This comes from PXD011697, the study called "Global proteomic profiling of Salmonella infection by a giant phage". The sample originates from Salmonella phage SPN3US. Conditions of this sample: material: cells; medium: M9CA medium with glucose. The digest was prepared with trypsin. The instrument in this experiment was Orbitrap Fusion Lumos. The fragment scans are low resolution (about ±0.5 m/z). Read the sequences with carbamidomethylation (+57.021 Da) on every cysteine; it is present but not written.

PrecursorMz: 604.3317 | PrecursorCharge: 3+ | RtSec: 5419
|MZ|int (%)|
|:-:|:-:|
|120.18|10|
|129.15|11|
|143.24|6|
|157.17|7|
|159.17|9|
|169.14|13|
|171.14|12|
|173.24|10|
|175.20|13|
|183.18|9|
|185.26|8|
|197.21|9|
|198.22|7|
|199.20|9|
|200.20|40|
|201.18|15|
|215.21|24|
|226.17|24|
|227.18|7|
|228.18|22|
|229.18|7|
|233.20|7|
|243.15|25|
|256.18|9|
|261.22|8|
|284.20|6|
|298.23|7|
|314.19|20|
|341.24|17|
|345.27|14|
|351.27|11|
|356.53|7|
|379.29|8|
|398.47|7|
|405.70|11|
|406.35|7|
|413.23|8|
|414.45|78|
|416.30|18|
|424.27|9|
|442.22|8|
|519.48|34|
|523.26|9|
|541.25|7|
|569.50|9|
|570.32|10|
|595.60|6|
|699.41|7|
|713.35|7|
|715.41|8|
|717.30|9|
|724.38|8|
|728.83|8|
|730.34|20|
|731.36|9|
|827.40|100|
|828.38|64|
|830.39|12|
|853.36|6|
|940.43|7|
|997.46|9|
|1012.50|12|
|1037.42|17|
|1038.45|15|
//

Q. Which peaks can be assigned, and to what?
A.
- y1, 175.20
- y3, 345.27
- y3²⁺, 173.24
- y4, 416.30
- y6, 730.34
- y7, 827.40
- y7²⁺, 414.45
- y8, 940.43
- y9, 997.46
- b2, 228.18
- b3, 341.24
- b4, 442.22
- y1-H2O, 157.17
- y6-NH3, 713.35
- y11-H2O²⁺, 569.50
- b4-H2O, 424.27
- b5-H2O, 523.26
- a2, 200.20
- a7, 699.41
- imm W, 159.17
- y6 isotope, 731.36
- y7 isotope, 828.38

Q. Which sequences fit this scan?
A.
- NLLTVDASGLPQWAGLR 99%

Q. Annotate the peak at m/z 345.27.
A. You are looking at y3 at m/z 345.27, which corresponds to the last 3 residues (GLR), charge 1+.